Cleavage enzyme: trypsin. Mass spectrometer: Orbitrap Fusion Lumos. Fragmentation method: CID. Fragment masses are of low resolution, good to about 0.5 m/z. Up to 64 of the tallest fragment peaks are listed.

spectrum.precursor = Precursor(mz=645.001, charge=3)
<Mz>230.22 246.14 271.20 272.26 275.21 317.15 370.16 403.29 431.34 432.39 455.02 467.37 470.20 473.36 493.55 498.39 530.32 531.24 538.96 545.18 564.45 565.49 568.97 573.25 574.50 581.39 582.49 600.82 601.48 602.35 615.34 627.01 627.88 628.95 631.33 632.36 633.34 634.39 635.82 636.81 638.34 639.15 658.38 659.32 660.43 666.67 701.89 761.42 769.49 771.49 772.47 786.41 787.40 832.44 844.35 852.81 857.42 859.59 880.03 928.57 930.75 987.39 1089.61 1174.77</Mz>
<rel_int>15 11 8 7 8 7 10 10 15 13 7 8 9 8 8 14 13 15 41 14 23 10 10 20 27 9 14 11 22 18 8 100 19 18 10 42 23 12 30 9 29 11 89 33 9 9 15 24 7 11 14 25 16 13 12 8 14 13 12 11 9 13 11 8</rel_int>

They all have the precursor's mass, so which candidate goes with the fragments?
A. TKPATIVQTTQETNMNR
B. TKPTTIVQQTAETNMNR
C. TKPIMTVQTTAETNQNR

Option C: TKPIMTVQTTAETNQNR.

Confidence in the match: 0.99
Labelled peaks: 230.22 [b2] | 271.20 [y2-H2O] | 317.15 [y5 2+] | 467.37 [y8 2+] | 531.24 [y4] | 615.34 [y5-NH3] | 631.33 [y11 2+] | 632.36 [y5] | 633.34 [y5 iso1] | 701.89 [b13 2+] | 761.42 [y6] | 771.49 [b7] | 832.44 [y7] | 852.81 [y15 2+] | 880.03 [b16 2+]